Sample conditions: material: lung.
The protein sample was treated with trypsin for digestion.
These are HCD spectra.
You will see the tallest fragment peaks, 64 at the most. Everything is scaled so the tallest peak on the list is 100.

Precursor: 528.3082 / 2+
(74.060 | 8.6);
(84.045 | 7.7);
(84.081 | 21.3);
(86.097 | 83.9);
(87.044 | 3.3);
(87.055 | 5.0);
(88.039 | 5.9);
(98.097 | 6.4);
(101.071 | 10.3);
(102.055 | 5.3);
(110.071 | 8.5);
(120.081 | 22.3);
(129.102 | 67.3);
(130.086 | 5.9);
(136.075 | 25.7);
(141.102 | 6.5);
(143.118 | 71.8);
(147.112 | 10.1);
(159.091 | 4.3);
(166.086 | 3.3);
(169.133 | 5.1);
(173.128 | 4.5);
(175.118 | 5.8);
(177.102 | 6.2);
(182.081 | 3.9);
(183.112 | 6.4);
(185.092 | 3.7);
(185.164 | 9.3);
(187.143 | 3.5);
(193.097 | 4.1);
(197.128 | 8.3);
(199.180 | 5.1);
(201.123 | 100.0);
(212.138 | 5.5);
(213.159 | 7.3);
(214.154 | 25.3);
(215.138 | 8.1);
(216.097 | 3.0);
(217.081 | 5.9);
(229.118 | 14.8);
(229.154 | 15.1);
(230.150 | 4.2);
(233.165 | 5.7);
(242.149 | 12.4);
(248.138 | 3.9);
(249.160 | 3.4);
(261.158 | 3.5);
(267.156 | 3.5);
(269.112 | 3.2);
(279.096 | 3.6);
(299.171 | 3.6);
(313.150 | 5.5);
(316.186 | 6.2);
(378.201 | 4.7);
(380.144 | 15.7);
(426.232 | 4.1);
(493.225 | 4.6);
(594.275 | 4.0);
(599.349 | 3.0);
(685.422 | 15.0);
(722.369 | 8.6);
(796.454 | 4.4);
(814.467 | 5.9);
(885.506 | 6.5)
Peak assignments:
147.112: y(1) +K
685.422: y(6)
814.467: y(7) +E
885.506: y(8) +A
242.149: b(2) +[Carbamidomethyl]-LA
129.102: y(1)-H2O
130.086: y(1)-NH3
796.454: y(7)-H2O
143.118: a(1)
214.154: a(2)
313.150: internal-PSQ
426.232: internal-PSQL
84.045: imm. E-H2O
84.081: imm. K-NH3
86.097: imm. L/I
101.071: imm. Q
102.055: imm. E
Putative peptide: [Carbamidomethyl]-LAEPSQLLK (65%)
Observed mass: 1054.602 Da